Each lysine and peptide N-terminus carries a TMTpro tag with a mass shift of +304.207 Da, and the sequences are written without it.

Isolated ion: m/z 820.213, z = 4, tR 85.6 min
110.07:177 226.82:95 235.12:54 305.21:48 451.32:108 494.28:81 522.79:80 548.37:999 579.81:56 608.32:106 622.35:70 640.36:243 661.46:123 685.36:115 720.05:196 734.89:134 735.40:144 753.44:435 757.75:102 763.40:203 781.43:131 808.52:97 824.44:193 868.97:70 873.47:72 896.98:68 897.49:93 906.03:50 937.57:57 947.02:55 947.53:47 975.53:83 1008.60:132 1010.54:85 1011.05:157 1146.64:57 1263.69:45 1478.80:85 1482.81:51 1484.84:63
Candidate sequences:
  TFSIPHGGGGPGVGPIGVGAHLAEFLPK, probability 99%
PTMs: only the fixed ones | Calculated mass: 3276.8268 Da | Explained intensity: 73% | Bond coverage: 17 of 27 | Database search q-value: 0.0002 | From protein: Glycine dehydrogenase (decarboxylating) (gcvP, Q6MPZ6) | Taxon: Bdellovibrio bacteriovorus | Measured neutral mass: 3276.823 Da | Stretches of unproven order: T1-S3, P5-H6, P11-G12, P15-G17, V18-A20, H21-L22
Interpreted peaks: [(548.37, "y2"), (753.44, "b4"), (640.36, "b3"), (763.40, "b14 2+"), (110.07, "imm H"), (1011.05, "b20 2+ M+1"), (735.40, "b13 2+ M+1"), (734.89, "b13 2+"), (1008.60, "y6"), (661.46, "y3"), (685.36, "b12 2+"), (451.32, "y1"), (608.32, "b10 2+"), (808.52, "y4"), (897.49, "b17 2+ M+1"), (1010.54, "b20 2+"), (494.28, "b6 2+"), (522.79, "b7 2+"), (622.35, "b3-H2O"), (896.98, "b17 2+"), (937.57, "y5"), (579.81, "b9 2+"), (235.12, "internal PH"), (305.21, "tag ion")]

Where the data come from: Species: Bdellovibrio bacteriovorus HD100. The sample: strain: HD100 and K-12 MG1655; material: cell pellet; genotype: wild type; medium: Ca/HEPES buffer. Proteins were digested with trypsin. Measured on Orbitrap Fusion Lumos.